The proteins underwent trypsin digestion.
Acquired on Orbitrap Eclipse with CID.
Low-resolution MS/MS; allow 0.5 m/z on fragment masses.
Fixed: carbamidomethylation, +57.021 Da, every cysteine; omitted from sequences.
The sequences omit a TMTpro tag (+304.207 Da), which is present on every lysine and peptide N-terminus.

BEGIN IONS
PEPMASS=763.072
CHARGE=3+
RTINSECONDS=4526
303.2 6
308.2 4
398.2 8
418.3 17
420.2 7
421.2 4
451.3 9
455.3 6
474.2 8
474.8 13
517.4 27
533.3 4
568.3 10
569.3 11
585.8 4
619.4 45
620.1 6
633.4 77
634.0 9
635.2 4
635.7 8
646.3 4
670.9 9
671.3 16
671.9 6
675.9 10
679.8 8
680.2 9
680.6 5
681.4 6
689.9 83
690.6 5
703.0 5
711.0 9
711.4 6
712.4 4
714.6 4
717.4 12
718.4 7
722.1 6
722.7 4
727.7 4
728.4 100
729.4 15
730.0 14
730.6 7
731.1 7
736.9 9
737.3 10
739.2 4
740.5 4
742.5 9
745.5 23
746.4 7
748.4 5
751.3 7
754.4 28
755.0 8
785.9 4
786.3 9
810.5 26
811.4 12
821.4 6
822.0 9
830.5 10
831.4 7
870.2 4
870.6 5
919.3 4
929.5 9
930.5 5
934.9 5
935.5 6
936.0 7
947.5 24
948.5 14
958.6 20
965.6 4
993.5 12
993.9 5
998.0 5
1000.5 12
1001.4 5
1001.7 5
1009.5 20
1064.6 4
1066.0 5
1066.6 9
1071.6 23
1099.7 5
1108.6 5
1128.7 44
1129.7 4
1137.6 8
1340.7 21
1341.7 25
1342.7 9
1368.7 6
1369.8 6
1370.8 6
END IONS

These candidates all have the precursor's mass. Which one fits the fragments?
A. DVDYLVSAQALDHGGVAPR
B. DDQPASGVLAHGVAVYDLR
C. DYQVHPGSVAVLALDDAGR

Choose C, DYQVHPGSVAVLALDDAGR. Matched b and y ions per candidate: 5 for A, 7 for B and 24 for C.

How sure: 99%
Ion assignments: 303.2 [y3]; 418.3 [y4]; 420.2 [b1]; 474.2 [b5²⁺]; 533.3 [y5]; 569.3 [y17³⁺]; 646.3 [y6]; 670.9 [y14²⁺ or b10-H2O²⁺]; 680.2 [b10²⁺]; 711.4 [b3]; 717.4 [y7]; 786.3 [b12²⁺]; 810.5 [b4]; 811.4 [b4+i]; 830.5 [y8]; 831.4 [y8+i]; 929.5 [y9]; 947.5 [b5]; 948.5 [b5+i]; 993.5 [b16²⁺]; 1000.5 [y10]; 1001.4 [y10+i]; 1099.7 [y11]; 1340.7 [y14]; 1341.7 [b10-NH3]; 1342.7 [b10-NH3+i]